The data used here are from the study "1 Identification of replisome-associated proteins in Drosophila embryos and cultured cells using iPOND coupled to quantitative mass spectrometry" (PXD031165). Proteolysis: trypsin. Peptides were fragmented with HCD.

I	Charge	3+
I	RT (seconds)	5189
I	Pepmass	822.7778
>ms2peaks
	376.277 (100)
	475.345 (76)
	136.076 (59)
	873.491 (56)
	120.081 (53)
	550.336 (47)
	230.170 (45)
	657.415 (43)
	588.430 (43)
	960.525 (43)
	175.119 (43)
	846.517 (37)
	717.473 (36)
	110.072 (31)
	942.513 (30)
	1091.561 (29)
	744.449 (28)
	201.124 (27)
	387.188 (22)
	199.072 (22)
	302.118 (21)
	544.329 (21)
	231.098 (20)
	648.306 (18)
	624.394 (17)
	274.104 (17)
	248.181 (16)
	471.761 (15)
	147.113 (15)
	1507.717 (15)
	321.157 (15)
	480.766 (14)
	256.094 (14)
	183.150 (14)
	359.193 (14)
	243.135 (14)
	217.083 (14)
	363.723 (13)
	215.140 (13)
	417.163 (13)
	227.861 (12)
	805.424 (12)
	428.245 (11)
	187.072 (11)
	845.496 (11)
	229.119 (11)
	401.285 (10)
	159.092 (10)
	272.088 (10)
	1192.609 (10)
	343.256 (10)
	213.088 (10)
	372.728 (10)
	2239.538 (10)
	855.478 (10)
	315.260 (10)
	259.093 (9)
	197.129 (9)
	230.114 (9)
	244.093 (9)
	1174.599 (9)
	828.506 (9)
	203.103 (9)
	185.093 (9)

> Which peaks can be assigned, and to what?
187.072 (AD internal), 199.072 (SE-H2O internal), 201.124 (LS internal), 203.103 (TE-CO internal), 213.088 (TE-H2O internal), 215.140 (LE-CO internal), 217.083 (SE internal), 229.119 (DL internal), 230.170 (cleaved tag), 231.098 (TE internal), 243.135 (LE internal), 259.093 (EE internal), 315.260 (a1), 343.256 (b1), 376.277 (y1), 417.163 (TEAD internal), 475.345 (y2), 544.329 (b3), 588.430 (y3), 657.415 (b4), 717.473 (y4), 744.449 (b5), 828.506 (y5-H2O), 845.496 (a6), 846.517 (y5), 855.478 (b6-H2O), 873.491 (b6), 942.513 (b7-H2O), 960.525 (b7), 1091.561 (b8), 1174.599 (b9-H2O), 1192.609 (b9), 1507.717 (b12)

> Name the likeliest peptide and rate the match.
(tmt)-ISNLSESMTEADLEELVK(tmt) [0.90]

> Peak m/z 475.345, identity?
The ion y2 gives the peak at m/z 475.345; it corresponds to the last 2 residues (VK), charge 1+.